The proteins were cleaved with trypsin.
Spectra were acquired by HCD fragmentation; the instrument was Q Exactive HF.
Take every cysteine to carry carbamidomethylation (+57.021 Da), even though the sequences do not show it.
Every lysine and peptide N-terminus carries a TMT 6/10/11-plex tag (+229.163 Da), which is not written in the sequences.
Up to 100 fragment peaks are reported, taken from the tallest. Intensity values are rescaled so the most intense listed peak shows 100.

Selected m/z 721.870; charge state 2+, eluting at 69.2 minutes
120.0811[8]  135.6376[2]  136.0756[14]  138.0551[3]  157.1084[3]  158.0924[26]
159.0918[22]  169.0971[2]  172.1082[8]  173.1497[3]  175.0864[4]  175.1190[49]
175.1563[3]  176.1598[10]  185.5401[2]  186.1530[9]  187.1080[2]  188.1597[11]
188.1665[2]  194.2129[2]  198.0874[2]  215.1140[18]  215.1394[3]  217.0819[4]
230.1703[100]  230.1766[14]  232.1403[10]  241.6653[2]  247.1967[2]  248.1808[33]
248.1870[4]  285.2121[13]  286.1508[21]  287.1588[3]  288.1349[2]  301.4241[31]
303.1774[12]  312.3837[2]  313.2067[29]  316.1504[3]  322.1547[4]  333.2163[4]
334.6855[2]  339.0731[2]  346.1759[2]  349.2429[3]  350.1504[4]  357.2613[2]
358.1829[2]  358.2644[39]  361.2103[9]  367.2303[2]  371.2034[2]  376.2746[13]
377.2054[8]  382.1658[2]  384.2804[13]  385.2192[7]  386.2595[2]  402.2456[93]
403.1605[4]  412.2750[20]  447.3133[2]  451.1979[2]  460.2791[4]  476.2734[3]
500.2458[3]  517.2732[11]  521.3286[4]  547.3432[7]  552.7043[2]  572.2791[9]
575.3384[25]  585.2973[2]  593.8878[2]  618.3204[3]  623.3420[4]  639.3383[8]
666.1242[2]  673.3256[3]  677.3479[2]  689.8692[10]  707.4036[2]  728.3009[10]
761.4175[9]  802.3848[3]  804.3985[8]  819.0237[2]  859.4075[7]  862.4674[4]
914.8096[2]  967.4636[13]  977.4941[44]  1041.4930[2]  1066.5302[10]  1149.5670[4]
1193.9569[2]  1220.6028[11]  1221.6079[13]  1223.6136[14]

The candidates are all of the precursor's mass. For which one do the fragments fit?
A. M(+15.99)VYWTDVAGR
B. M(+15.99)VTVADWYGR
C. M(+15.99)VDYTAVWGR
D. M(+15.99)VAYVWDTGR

A fits best. The number of matched b and y ions is 13 for A, 7 for B, 6 for C and 6 for D.

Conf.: almost certain
Assigned peaks: 136.0756 (Imm-Y), 157.1084 (y1-H2O), 158.0924 (y1-NH3), 159.0918 (Imm-W), 175.1190 (y1), 215.1140 (y2-NH3), 230.1703 (whole tag), 232.1403 (y2), 286.1508 (y3-NH3), 303.1774 (y3), 316.1504 (int. TDV), 377.2054 (b1), 385.2192 (y4-NH3), 402.2456 (y4), 403.1605 (int. WTD), 412.2750 (b2-CH4SO), 451.1979 (int. YWT), 476.2734 (b2), 500.2458 (y5-NH3), 517.2732 (y5), 575.3384 (b3-CH4SO), 618.3204 (y6), 639.3383 (b3), 689.8692 (prec-CH4SO++), 761.4175 (b4-CH4SO), 804.3985 (y7), 862.4674 (b5-CH4SO), 967.4636 (y8), 977.4941 (b6-CH4SO), 1041.4930 (b6), 1066.5302 (y9)